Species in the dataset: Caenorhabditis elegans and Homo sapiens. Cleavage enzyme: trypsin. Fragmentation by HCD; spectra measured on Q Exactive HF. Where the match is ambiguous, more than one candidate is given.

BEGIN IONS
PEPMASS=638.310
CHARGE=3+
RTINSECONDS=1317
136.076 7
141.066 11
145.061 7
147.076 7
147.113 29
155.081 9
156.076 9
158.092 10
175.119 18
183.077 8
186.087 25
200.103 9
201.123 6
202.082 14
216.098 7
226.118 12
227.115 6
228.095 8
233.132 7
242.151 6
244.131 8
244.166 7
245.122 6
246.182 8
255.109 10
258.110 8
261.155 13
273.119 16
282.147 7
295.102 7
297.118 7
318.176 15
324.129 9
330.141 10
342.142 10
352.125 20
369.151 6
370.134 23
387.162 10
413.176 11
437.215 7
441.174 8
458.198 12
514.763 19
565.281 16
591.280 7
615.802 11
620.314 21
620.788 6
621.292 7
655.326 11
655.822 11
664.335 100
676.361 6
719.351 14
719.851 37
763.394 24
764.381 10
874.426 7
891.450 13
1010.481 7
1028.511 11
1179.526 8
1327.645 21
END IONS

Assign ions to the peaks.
[(147.113, "y(1) +K"), (261.155, "y(2) +N"), (318.176, "y(3) +G"), (676.361, "y(7)"), (763.394, "y(8) +S"), (891.450, "y(9) +Q"), (1028.511, "y(10) +H"), (514.763, "y(10)++"), (565.281, "y(11)++ +T"), (615.802, "y(12)++ +T"), (1327.645, "y(13) +P"), (664.335, "y(13)++"), (186.087, "b(3) +AGG"), (273.119, "b(4) +S"), (387.162, "b(5) +N"), (458.198, "b(6) +A"), (244.131, "y(2)-NH3"), (874.426, "y(9)-NH3"), (655.326, "y(13)-H2O++"), (655.822, "y(13)-NH3++"), (719.351, "y(14)-H2O++"), (719.851, "y(14)-NH3++"), (255.109, "b(4)-H2O"), (369.151, "b(5)-H2O"), (370.134, "b(5)-NH3"), (441.174, "b(6)-NH3"), (158.092, "a(3)"), (245.122, "a(4)"), (145.061, "int. GS"), (200.103, "int. AQ"), (201.123, "int. SL"), (202.082, "int. SN"), (216.098, "int. QS"), (226.118, "int. QP"), (330.141, "int. GSNA"), (437.215, "int. PTTH")]

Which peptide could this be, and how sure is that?
AGGSNAQPTTHQSTGSLGNK, 99%

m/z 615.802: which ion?
m/z 615.802 is assigned as y(12)++, that is, the last 12 residues (TTHQSTGSLGNK), charge 2+.